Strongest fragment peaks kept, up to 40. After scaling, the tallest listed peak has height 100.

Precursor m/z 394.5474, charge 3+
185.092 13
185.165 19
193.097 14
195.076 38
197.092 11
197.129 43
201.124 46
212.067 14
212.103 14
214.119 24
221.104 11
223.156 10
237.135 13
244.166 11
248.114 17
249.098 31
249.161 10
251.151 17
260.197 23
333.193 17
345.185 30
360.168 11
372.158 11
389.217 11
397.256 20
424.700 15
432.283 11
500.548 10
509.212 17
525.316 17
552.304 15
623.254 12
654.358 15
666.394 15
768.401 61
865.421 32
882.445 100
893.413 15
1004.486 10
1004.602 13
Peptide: SLVNNEQHIK
Confidence: near certain, 99%
Modifications: none
Formula: C50H84N16O17
Precursor error: +0.3 ppm
Intensity explained: 40%
Bond coverage: 7 of 9
From protein: Pheromone-regulated membrane protein 3 (PRM3, Q08931)
Location: 54-63
Order taken from the database: S1-L2, I9-K10
Ion assignments: y2 (260.197) | y3 (397.256) | y4 (525.316) | y5 (654.358) | y6 (768.401) | y7 (882.445) | b2 (201.124) | y7-NH3 (865.421) | internal NEQH (509.212)

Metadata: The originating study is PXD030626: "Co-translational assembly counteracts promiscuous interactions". Organism: Saccharomyces cerevisiae. The study asks whether structural motifs in yeast nucleoporins drive co-translational assembly of nuclear pore subcomplexes. Quantitative mass spectrometry of StrepII-tagged Nsp1 pull-downs compared complex composition between Nup57 wild-type and Nup57 mutant strains (alpha-beta domain deletion and CCS1 chimeras with Nup82). Experimental condition: material: affinity pull-down eluate. Cleavage enzyme: trypsin. The experiment used Orbitrap Fusion Lumos as its mass spectrometer. Peaks come from MaxQuant's processed lists, in which most multiply charged fragments are given as 1+.